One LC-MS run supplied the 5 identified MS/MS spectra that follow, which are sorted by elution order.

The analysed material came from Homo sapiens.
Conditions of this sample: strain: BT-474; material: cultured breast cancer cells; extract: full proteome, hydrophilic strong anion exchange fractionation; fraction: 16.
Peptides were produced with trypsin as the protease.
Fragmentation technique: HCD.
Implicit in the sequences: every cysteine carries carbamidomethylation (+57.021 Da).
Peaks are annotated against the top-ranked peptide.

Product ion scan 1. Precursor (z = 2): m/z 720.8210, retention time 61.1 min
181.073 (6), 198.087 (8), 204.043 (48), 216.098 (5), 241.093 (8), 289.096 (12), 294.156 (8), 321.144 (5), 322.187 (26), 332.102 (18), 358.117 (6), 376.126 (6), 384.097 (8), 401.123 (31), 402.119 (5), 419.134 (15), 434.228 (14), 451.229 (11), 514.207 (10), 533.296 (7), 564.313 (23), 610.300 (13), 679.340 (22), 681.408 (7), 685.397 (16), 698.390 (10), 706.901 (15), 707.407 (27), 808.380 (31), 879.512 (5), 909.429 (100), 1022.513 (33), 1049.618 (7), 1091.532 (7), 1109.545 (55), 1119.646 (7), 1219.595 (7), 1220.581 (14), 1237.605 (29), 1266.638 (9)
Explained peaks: y2+ +FR = 322.187; y3+ +E = 451.229; y4+ +L = 564.313; y5+ +D = 679.340; y6+ +E = 808.380; y7+ +T = 909.429; y8+ +L = 1022.513; y9+ +S = 1109.545; y10+ +Q = 1237.605; b1+ +(+43.01)-C = 204.043; b2+ +Q = 332.102; b3+ +S = 419.134; y9-H2O+ = 1091.532; y10-H2O+ = 1219.595; y10-NH3+ = 1220.581; y10-H2O++ = 610.300; b3-H2O+ = 401.123; b4-H2O+ = 514.207; QS-H2O internal = 198.087; QS internal = 216.098
Suggested sequence: (+43.01)-CQSLTEDLEFR
Certainty: very high, 99%
Formula: C59H93N17O23S
Explained intensity: 73%
Species: Homo sapiens
Neutral mass: 1439.627 Da

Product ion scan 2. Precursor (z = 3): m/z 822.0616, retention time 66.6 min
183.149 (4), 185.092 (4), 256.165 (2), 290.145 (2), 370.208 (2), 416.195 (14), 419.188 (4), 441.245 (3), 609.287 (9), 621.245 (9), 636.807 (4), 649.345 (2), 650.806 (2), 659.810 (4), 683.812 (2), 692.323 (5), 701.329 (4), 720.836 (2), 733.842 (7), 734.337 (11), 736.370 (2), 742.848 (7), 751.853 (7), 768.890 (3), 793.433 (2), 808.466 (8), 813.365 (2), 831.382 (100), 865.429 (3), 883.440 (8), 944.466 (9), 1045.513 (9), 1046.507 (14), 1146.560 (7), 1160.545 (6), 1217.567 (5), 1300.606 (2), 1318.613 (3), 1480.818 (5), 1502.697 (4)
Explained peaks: y2+ +DR = 290.145; y3+ +E = 419.188; y5+ +SD = 621.245; y7+ +PI = 831.382; y7++ = 416.195; y8+ +L = 944.466; y9+ +T = 1045.513; y10+ +T = 1146.560; b2+ +(+43.01)-VI = 256.165; b3+ +N = 370.208; b4+ +A = 441.245; b6+ +AH = 649.345; b7+ +S = 736.370; b8+ +F = 883.440; b9+ +Y = 1046.507; b10+ +N = 1160.545; b11+ +G = 1217.567; b11++ = 609.287; b12+ +T = 1318.613; b12++ = 659.810; y7-H2O+ = 813.365; b8-H2O+ = 865.429; b12-H2O+ = 1300.606; b12-H2O++ = 650.806; b13-H2O++ = 701.329; b14-H2O+ = 1502.697; b14-H2O++ = 751.853
Suggested sequence: (+43.01)-VINAAHSFYNGTTTLPISDEDR
Certainty: very high, 99%
Formula: C106H162N30O38
Explained intensity: 79%
Species: Homo sapiens
Neutral mass: 2463.163 Da

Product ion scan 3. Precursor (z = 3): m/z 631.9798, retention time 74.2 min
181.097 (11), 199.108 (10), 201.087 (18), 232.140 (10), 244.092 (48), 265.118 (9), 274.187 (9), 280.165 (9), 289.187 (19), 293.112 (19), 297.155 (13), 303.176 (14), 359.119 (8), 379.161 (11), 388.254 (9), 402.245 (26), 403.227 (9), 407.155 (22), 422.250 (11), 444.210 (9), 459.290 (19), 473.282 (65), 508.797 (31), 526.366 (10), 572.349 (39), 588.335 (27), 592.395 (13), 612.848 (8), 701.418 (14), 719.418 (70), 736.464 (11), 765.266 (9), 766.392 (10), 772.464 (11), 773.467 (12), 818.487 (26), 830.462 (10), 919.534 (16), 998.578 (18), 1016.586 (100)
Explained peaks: y2+ +GR = 232.140; y3+ +A = 303.176; y4+ +V = 402.245; y5+ +A = 473.282; y6+ +V = 572.349; y7+ +F = 719.418; y8+ +V = 818.487; y9+ +T = 919.534; y10+ +P = 1016.586; y10++ = 508.797; b2+ +(+43.01)-AE = 244.092; b3+ +Y = 407.155; b7+ = 765.266; y10-H2O+ = 998.578; a3+ = 379.161; PT-H2O internal = 181.097; PT internal = 199.108; EY-CO internal = 265.118; EY internal = 293.112; EGDG internal = 359.119
Suggested sequence: (+43.01)-AEYEGDGIPTVFVAVAGR
Certainty: very high, 99%
Formula: C84H128N22O28
Explained intensity: 69%
Species: Homo sapiens
Neutral mass: 1892.918 Da

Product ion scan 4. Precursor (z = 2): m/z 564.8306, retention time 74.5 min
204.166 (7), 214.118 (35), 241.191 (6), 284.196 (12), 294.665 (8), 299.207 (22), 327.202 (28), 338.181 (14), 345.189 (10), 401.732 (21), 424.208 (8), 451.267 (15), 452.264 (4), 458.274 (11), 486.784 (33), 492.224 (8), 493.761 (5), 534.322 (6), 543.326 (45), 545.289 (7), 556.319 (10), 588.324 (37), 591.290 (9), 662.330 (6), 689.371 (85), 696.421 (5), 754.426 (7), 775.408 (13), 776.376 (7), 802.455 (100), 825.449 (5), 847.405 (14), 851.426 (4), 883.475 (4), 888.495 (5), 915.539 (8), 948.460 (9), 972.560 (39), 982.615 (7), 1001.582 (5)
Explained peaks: y2+ +YR = 338.181; y3+ +L = 451.267; y4+ +H = 588.324; y4++ = 294.665; y5+ +T = 689.371; y5++ = 345.189; y6+ +L = 802.455; y6++ = 401.732; y7+ +I = 915.539; y7++ = 458.274; y8+ +G = 972.560; y8++ = 486.784; b2+ +(+43.01)-LG = 214.118; b3+ +I = 327.202; a3+ = 299.207; precursor-NH3++ = 556.319; GIL internal = 284.196
Suggested sequence: (+43.01)-LGILTHLYR
Certainty: very high, 99%
Formula: C52H85N15O13
Explained intensity: 72%
Species: Homo sapiens
Neutral mass: 1127.647 Da

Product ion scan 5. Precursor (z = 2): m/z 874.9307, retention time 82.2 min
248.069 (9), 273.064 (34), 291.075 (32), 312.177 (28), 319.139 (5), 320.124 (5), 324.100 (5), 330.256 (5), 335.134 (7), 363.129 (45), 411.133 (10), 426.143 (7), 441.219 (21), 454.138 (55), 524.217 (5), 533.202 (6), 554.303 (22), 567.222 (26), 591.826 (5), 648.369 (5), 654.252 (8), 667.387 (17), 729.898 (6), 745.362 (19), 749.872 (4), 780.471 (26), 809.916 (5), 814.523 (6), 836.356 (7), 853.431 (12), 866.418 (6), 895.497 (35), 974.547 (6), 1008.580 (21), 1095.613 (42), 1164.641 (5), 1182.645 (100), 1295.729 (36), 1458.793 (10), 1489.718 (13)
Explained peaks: y2+ +HR = 312.177; y3+ +E = 441.219; y4+ +L = 554.303; y5+ +L = 667.387; y6+ +L = 780.471; y7+ +D = 895.497; y8+ +L = 1008.580; y9+ +S = 1095.613; y10+ +S = 1182.645; y10++ = 591.826; y11+ +L = 1295.729; y11++ = 648.369; y12+ +Y = 1458.793; y12++ = 729.898; y13++ +C = 809.916; b2+ +(+43.01)-SC = 291.075; b3+ +Y = 454.138; b4+ +L = 567.222; b5+ +S = 654.252; y10-H2O+ = 1164.641; b2-H2O+ = 273.064; b7-H2O+ = 836.356; a3+ = 426.143; precursor-NH3++ = 866.418; CY internal = 324.100; CYLS internal = 524.217
Suggested sequence: (+43.01)-SCYLSSLDLLLEHR
Certainty: very high, 99%
Formula: C75H121N21O25S
Explained intensity: 79%
Species: Homo sapiens
Neutral mass: 1747.847 Da